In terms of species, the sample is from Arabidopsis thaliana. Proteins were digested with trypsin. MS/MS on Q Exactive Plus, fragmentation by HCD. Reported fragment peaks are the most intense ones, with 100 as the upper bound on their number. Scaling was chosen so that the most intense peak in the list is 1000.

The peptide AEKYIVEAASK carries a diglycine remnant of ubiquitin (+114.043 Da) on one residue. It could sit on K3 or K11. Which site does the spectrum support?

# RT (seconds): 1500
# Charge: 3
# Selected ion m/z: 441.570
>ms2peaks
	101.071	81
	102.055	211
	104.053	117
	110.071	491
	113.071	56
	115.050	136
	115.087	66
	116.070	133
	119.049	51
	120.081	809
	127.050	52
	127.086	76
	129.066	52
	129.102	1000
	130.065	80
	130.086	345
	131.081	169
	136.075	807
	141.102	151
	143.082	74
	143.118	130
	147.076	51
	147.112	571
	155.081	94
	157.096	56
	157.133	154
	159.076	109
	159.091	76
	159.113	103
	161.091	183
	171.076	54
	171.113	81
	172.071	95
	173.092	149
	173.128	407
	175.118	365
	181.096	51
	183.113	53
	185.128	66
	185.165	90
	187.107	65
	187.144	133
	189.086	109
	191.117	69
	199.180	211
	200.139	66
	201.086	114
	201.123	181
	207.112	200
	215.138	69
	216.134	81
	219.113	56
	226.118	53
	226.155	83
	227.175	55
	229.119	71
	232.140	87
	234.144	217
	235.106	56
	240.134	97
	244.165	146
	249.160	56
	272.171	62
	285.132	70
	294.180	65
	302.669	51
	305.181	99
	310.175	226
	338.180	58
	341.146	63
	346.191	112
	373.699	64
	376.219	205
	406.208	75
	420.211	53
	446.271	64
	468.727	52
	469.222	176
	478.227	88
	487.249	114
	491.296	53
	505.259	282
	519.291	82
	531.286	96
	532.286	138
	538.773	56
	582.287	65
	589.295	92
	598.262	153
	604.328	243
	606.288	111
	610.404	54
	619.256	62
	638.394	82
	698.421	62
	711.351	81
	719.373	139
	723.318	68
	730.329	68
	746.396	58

Ion evidence (y1 at 147.112, y5 at 505.259 and y6 at 604.328) fits K3, not K11. The modified residue is K3: AEK[+114.0429]YIVEAASK.

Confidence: 99%
Labelled peaks:
* 102.055 = Imm-E
* 129.102 = y1-H2O
* 130.086 = y1-NH3
* 136.075 = Imm-Y
* 147.112 = y1
* 173.092 = a2
* 201.086 = b2
* 216.134 = y2-H2O
* 234.144 = y2
* 302.669 = y6(2+)
* 305.181 = y3
* 376.219 = y4
* 487.249 = y5-H2O
* 505.259 = y5
* 519.291 = internal K[+114.0429]YI
* 604.328 = y6
* 606.288 = b4
* 719.373 = b5